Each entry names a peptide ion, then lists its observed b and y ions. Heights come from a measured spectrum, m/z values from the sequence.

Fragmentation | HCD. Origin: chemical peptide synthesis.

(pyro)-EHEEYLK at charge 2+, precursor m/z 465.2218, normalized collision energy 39
147.113 41 y1
249.098 100 b2
260.197 17 y2
378.141 73 b3
409.706 3 y6^2+
423.260 7 y3
507.183 94 b4
552.303 3 y4
670.247 9 b5
681.345 5 y5

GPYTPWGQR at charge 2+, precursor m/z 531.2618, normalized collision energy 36
155.081 32 b2
175.119 8 y1
303.178 1 y2
318.145 10 b3
322.169 6 y5^2+
360.199 8 y3
419.193 5 b4
546.278 10 y4
643.331 100 y5
744.379 23 y6
907.442 18 y7

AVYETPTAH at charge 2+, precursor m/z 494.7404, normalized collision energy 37
156.077 100 y1
171.113 31 b2
213.111 3 y4^2+
227.114 38 y2
328.162 11 y3
334.176 3 b3
425.214 71 y4
526.262 46 y5
655.305 8 y6
818.368 13 y7

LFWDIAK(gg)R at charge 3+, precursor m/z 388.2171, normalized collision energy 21
175.119 19 y1
261.160 40 b2
417.257 41 y2
451.746 100 y6^2+
488.294 76 y3
525.280 40 y7^2+
562.266 29 b4
601.378 61 y4
716.405 73 y5

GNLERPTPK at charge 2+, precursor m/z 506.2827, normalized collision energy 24
147.113 2 y1
172.072 27 b2
244.166 80 y2
285.156 10 b3
384.704 5 b7^2+
414.198 5 b4
420.751 24 y7^2+
433.230 22 b8^2+
442.266 12 y4
477.772 12 y8^2+
570.299 22 b5
598.367 29 y5
727.410 29 y6
768.400 100 b7
840.494 22 y7

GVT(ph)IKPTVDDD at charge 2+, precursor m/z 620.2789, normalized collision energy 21
134.045 14 y1
157.097 18 b2
249.072 62 y2
338.111 29 b3
364.099 42 y3
451.195 25 b4
463.167 5 y4
496.247 16 b9^2+
553.760 74 b10^2+
579.290 7 b5
661.268 29 y6
777.391 11 b7
789.362 100 y7
876.459 53 b8
991.486 60 b9
1083.461 25 y9

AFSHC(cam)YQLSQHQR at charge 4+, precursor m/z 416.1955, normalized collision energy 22
219.113 5 b2
220.622 1 y3^2+
303.178 3 y2
328.167 4 y5^2+
384.709 8 y6^2+
407.193 2 y9^3+
440.236 8 y3
448.738 2 y7^2+
452.879 9 y10^3+
481.890 100 y11^3+
530.270 4 y8^2+
530.913 51 y12^3+
568.295 3 y4
610.285 11 y9^2+
655.327 5 y5
678.815 3 y10^2+
768.411 2 y6

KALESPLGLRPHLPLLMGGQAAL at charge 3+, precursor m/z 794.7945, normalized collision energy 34
132.102 34 y1
200.139 14 b2
203.139 33 y2
274.176 7 y3
313.223 5 b3
442.266 8 b4
455.274 5 b9^2+
529.298 12 b5
533.324 7 b10^2+
650.380 25 b12^2+
706.922 100 b13^2+
755.449 15 b14^2+
811.991 76 b15^2+
868.533 89 b16^2+
934.053 30 b17^2+
962.564 13 b18^2+
991.074 39 b19^2+
1055.104 23 b20^2+
1065.641 6 b10
1090.622 6 b21^2+
1412.837 6 b13

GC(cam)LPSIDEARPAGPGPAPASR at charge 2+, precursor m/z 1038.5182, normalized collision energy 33
175.119 20 y1
218.059 33 b2
331.143 7 b3
430.241 13 y4
602.831 47 y13^2+
667.352 100 y14^2+
752.405 13 y8
809.426 7 y9
873.450 20 y18^2+
929.992 7 y19^2+
977.516 53 y11
1099.520 13 b10

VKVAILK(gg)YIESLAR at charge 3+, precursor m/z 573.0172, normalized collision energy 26
175.119 4 y1
228.171 22 b2
246.156 6 y2
327.239 7 b3
344.703 6 y6^2+
359.240 5 y3
398.276 6 b4
426.235 5 y7^2+
433.795 13 b7^2+
446.272 30 y4
511.360 19 b5
515.326 19 b8^2+
547.304 27 y8^2+
571.868 24 b9^2+
575.315 100 y5
603.846 30 y9^2+
624.444 22 b6
636.390 8 b10^2+
660.388 15 y10^2+
679.906 2 b11^2+
688.399 50 y6
695.906 20 y11^2+
736.448 4 b12^2+
745.440 63 y12^2+
771.966 1 b13^2+
809.488 8 y13^2+
851.462 46 y7
866.582 9 b7
1029.646 10 b8
1093.600 7 y8
1142.730 1 b9
1206.684 2 y9

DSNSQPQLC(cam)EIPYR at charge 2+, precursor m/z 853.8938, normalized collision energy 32
175.119 4 y1
203.066 5 b2
317.109 6 b3
338.182 1 y2
404.141 13 b4
435.235 41 y3
532.200 3 b5
548.319 9 y4
588.298 10 y9^2+
677.362 4 y5
837.392 14 y6
950.476 10 y7
1078.535 4 y8
1175.588 100 y9
1303.646 4 y10
1390.678 3 y11

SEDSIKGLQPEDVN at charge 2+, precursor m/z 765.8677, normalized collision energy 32
133.061 66 y1
217.082 43 b2
232.129 29 y2
332.109 22 b3
347.156 7 y3
419.141 36 b4
476.199 2 y4
479.746 5 b9^2+
528.272 2 b10^2+
532.225 17 b5
573.251 100 y5
650.307 2 b12^2+
660.320 6 b6
701.310 3 y6
717.341 15 b7
830.425 34 b8
958.484 91 b9
999.511 9 y9
1112.595 1 y10
1184.579 6 b11
1199.627 1 y11
1299.606 28 b12
1314.654 3 y12
1398.675 3 b13